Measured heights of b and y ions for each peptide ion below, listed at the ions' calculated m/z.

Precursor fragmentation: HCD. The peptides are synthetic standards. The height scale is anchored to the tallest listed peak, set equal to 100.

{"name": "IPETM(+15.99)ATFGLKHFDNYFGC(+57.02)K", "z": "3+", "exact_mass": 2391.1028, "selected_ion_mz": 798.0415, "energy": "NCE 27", "mass": [147.113,211.144,307.143,340.187,364.165,511.233,594.251,658.298,659.307,714.840,743.351,745.379,760.355,788.340,802.893,816.885,867.409,902.927,976.445,1014.980,1026.969,1043.491,1050.435,1077.529,1091.490,1140.017,1187.494], "intensity": [3,7,3,3,2,3,15,3,2,2,3,5,100,5,4,3,6,6,4,3,12,3,7,3,11,10,5], "ann": ["y1","b2","y2","b3","y3","y4","y9++","y10++","b6","y11++","y12++","b13++","b7","y6","b14++","y13++","y14++","y15++","y16++","b17++","y17++","b18++","y8","b10","y18++","y19++","y9"]}

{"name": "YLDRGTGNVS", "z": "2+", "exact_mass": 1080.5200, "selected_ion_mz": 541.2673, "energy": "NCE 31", "mass": [106.050,205.118,277.155,319.161,353.680,382.190,392.182,403.194,439.212,488.746,548.283,605.304,690.353,706.352,763.373,805.380,877.416,918.464,976.485], "intensity": [5,9,4,1,1,1,1,1,8,4,3,1,2,4,10,15,100,4,4], "ann": ["y1","y2","b2","y3","b6++","b7++","b3","y8++","b8++","b9++","b4","b5","y7","b6","b7","y8","b8","y9","b9"]}

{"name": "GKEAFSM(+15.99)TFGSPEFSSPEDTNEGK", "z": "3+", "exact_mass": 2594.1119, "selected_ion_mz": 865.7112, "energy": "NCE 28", "mass": [147.113,186.124,204.134,315.166,333.177,386.203,434.697,445.199,447.220,488.715,533.272,548.267,580.258,605.765,620.304,628.784,663.294,693.306,718.812,762.328,766.840,767.339,792.337,810.356,864.373,868.387,889.390,976.422,1015.455,1063.454,1072.477,1159.509,1210.522,1339.565,1385.604,1436.618,1580.671,1706.737], "intensity": [2,6,9,4,3,4,1,50,6,13,9,13,3,4,4,2,14,7,42,4,3,7,11,3,1,4,100,36,5,42,5,27,20,5,8,10,2,1], "ann": ["y1","b2","y2","b3","y3","b4","b8++","y8++","y4","y9++","b5","y5","b11++","y11++","b6","b12++","y6","b13++","y13++","y14++","b14++","b7","y7","b15++","y16++","b8","y8","y9","b9","y10","b10","b11","y11","y12","b13","y13","y15","b16"]}

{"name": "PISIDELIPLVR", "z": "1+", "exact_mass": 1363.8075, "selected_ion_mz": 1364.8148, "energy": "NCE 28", "mass": [175.119,211.144,274.187,298.176,387.271,411.260,484.324,526.287,597.408,655.330,710.492,768.414,839.535,881.498,954.562,978.551,1091.635,1154.678,1190.703], "intensity": [14,2,3,2,1,2,26,5,5,9,22,21,100,25,3,2,3,3,5], "ann": ["y1","b2","y2","b3","y3","b4","y4","b5","y5","b6","y6","b7","y7","b8","y8","b9","b10","y10","b11"]}

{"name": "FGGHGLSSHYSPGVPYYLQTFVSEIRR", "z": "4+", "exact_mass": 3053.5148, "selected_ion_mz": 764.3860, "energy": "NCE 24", "mass": [175.119,205.097,222.656,399.178,440.707,456.199,522.238,557.967,565.754,569.283,614.281,642.348,642.791,656.315,671.358,692.326,706.388,743.347,822.384,829.420,836.446,880.406,914.491,963.018,1006.534,1088.065,1130.501], "intensity": [9,2,2,9,38,2,55,15,100,4,4,31,4,3,9,36,5,15,3,5,65,10,10,70,46,11,6], "ann": ["y1","b2","y3++","b4","b9++","b5","b10++","y13+++","b11++","b6","b12++","y16+++","b13++","b7","y17+++","b14++","y11++","b8","b16++","y21+++","y13++","b9","y15++","y16++","y17++","y18++","b11"]}

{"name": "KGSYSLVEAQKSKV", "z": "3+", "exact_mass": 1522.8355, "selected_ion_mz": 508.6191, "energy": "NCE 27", "mass": [118.086,186.124,231.158,246.181,262.129,273.156,295.187,318.671,330.706,333.213,368.205,395.227,432.727,436.219,444.761,461.308,468.245,501.303,523.251,532.275,544.819,589.367,596.322,626.351,636.335,639.838,660.404,669.867,698.378,703.886,735.404,789.446,864.446,888.515,935.483,1001.599,1063.542,1088.631,1191.637], "intensity": [19,3,2,8,1,1,4,3,30,13,10,24,9,3,19,23,6,3,24,1,6,21,2,7,100,12,43,10,60,34,37,53,19,11,5,2,5,1,2], "ann": ["y1","b2","y4++","y2","b5++","b3","y5++","b6++","y6++","y3","b7++","y7++","b8++","b4","y8++","y4","b9++","y9++","b5","b10++","y10++","y5","b11++","y11++","b6","b12++","y6","y12++","y13++","b13++","b7","y7","b8","y8","b9","y9","b10","y10","b11"]}

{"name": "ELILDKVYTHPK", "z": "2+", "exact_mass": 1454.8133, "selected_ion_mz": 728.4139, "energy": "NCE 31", "mass": [147.113,243.134,244.166,356.218,381.224,436.753,469.302,482.272,494.267,550.809,584.329,606.835,607.351,645.336,655.361,663.893,712.424,744.404,811.492,872.499,974.556,987.526,1075.603,1100.610,1212.662,1213.694], "intensity": [8,75,100,33,12,6,3,9,5,17,6,3,28,25,2,7,2,29,8,18,2,32,2,28,18,22], "ann": ["y1","b2","y2","b3","y3","y7++","b4","y4","y8++","y9++","b5","b10++","y10++","y5","b11++","y11++","b6","y6","b7","y7","b8","y8","b9","y9","b10","y10"]}

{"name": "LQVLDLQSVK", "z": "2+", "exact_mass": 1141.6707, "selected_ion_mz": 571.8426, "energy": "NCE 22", "mass": [147.113,242.150,333.213,341.218,451.271,454.302,461.272,515.301,574.356,689.383,802.467,901.535], "intensity": [9,100,6,35,3,5,5,14,7,18,50,99], "ann": ["y1","b2","y3","b3","y8++","b4","y4","y9++","y5","y6","y7","y8"]}

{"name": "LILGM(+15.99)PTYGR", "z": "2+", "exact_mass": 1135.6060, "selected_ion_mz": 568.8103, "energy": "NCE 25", "mass": [175.119,227.175,232.140,297.156,340.259,370.673,395.204,397.281,399.184,455.726,496.251,512.268,544.316,593.304,641.369,740.340,742.417,797.361,905.480,910.445,962.502,1023.529], "intensity": [1,86,4,1,10,13,3,6,3,67,2,11,11,95,1,13,1,69,1,100,1,3], "ann": ["y1","b2","y2","y5++","b3","y6++","y3","b4","y7++","y8++","y4","y9++","b5","y5","b6","y6","b7","y7","b8","y8","b9","y9"]}

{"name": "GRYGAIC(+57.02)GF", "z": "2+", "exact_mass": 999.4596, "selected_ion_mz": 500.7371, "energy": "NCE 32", "mass": [166.086,214.130,223.108,383.138,434.215,505.252,618.336,778.366,835.388], "intensity": [100,5,63,28,7,60,89,54,48], "ann": ["y1","b2","y2","y3","b4","b5","b6","b7","b8"]}

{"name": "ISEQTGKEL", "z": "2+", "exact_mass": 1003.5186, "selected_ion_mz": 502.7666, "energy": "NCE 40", "mass": [132.102,201.123,261.145,330.166,389.239,437.219,446.261,458.225,547.309,559.272,675.367,744.389,804.410,873.431,891.442], "intensity": [48,79,14,6,85,3,100,3,94,4,17,2,17,26,62], "ann": ["y1","b2","y2","b3","y3","b8++","y4","b4","y5","b5","y6","b7","y7","b8","y8"]}

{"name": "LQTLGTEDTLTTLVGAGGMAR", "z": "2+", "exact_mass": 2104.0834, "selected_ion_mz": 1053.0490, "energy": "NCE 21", "mass": [175.119,242.150,246.156,343.198,377.197,434.218,456.282,491.239,513.303,562.277,614.351,619.298,718.366,743.393,831.451,858.420,881.954,932.478,932.498,959.468,996.507,1033.546,1072.552,1146.630,1173.600,1247.678,1274.647,1362.705,1387.731,1486.800,1491.747,1543.821,1592.795,1614.859,1649.816,1762.900,1863.948], "intensity": [6,19,5,17,3,7,11,35,4,10,5,100,38,8,24,9,9,65,65,9,3,45,9,16,8,15,4,19,7,20,15,3,11,8,33,8,7], "ann": ["y1","b2","y2","b3","y3","y4","b4","y5","b5","y6","b6","y7","y8","b7","y9","b8","y18++","y19++","y10","b9","y20++","y11","b10","y12","b11","y13","b12","y14","b13","b14","y15","b15","y16","b16","y17","y18","y19"]}

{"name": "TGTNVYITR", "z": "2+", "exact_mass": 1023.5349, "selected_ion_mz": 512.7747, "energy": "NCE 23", "mass": [159.076,175.119,260.124,276.167,326.195,374.167,383.216,389.251,433.740,462.251,473.235,552.314,636.299,651.382,749.383,765.425,850.430,866.473,923.495], "intensity": [12,4,10,13,1,8,2,19,15,2,23,100,4,28,3,36,1,15,9], "ann": ["b2","y1","b3","y2","y5++","b4","y6++","y3","y7++","y8++","b5","y4","b6","y5","b7","y6","b8","y7","y8"]}